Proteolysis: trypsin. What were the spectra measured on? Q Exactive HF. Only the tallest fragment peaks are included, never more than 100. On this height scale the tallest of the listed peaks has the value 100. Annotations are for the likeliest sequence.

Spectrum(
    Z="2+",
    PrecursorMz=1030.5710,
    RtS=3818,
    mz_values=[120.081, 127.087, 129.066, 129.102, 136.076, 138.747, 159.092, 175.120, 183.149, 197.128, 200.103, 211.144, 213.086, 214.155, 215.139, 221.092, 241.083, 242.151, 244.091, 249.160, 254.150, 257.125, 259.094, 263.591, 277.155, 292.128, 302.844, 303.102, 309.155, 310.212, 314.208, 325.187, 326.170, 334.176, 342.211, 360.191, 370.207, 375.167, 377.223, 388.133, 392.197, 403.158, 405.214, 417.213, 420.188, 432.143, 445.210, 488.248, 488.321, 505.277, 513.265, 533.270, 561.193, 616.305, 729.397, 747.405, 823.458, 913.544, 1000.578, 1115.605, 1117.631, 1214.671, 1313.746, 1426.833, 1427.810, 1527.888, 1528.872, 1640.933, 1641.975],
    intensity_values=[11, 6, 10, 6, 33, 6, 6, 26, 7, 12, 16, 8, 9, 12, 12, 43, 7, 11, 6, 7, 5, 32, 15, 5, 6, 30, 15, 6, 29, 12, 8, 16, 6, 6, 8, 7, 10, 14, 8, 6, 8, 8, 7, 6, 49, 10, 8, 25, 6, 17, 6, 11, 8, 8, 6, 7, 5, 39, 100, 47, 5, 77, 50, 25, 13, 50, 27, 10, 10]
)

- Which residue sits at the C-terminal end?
  Arginine, R.

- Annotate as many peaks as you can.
  int(GA) = 129.07; imm Y = 136.08; y1 = 175.12; int(PI-CO) = 183.15; int(IT-H2O) = 197.13; int(AQ) = 200.10; int(PI) = 211.14; int(QI-CO) = 214.16; int(IT) = 215.14; b2 = 221.09; int(QI) = 242.15; int(GAQ) = 257.13; b3 = 292.13; int(TLV) = 314.21; int(GAQI) = 370.21; b4-NH3 = 403.16; b4 = 420.19; y4 = 488.32; a5 = 505.28; int(PISGAS) = 513.27; b5 = 533.27; b6-H2O = 616.31; b7-H2O = 729.40; b7 = 747.41; y9 = 913.54; y10 = 1000.58; y11 = 1115.61; y12 = 1214.67; y13 = 1313.75; y14 = 1426.83; y15 = 1527.89; y16 = 1640.93

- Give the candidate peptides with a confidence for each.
  YGAQITLVVDSPISGASLIR [99%]